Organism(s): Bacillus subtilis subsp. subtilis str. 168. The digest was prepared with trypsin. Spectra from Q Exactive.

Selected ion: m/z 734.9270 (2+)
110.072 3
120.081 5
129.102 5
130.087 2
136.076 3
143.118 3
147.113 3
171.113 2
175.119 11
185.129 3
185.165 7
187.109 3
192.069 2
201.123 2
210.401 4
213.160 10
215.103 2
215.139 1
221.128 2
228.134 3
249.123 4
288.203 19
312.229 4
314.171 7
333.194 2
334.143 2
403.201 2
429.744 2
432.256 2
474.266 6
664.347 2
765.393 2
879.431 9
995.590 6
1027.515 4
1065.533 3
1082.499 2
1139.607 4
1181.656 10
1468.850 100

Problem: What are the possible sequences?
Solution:
* VIVLGEIRDGELR: 99%

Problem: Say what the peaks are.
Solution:
175.12,y1
185.17,a2
213.16,b2
288.20,y2
312.23,b3
429.74,y7++
474.27,y4
995.59,b9
1027.52,y9-NH3
1181.66,b11
1468.85,p

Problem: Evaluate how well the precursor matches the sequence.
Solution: Theoretical m/z = 734.9277, thus error = -1.0 ppm.

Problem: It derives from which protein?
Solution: Electron transfer flavoprotein subunit alpha (etfA, P94551), residues 5 to 17.